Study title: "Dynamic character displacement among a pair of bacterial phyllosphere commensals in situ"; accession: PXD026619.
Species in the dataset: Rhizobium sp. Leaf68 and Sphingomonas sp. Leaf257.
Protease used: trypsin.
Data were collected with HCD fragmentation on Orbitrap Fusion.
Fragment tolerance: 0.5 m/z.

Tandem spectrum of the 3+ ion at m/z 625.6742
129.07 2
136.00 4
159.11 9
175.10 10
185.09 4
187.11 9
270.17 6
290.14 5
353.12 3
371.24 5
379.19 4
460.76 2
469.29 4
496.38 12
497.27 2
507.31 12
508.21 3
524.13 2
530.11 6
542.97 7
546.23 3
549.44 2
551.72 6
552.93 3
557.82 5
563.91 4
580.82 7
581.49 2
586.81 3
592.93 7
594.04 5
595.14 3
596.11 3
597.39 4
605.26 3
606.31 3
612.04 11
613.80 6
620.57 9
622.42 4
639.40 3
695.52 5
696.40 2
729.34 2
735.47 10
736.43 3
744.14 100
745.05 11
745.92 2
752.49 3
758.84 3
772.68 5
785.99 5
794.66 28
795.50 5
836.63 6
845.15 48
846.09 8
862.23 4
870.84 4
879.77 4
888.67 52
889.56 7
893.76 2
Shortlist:
  VSTTPLRQQELDKFGR | confident
Formula: C81H135N25O26 | Calculated mass: 1874.0010 Da | Matched intensity: 58% | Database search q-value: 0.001 | From protein: Small ribosomal subunit protein uS9 (rpsI, A0A147JAZ4) | Stretches of unproven order: L6-E10, F14-G15
Peak assignments: 175.10 [y1], 379.19 [y3], 507.31 [y4], 622.42 [y5], 735.47 [y6], 695.52 [y11^2+], 744.14 [y12^2+], 794.66 [y13^2+], 845.15 [y14^2+], 888.67 [y15^2+], 187.11 [b2], 270.17 [b3-H2O], 371.24 [b4-H2O], 159.11 [a2], 508.21 [y4 13C], 736.43 [y6 13C]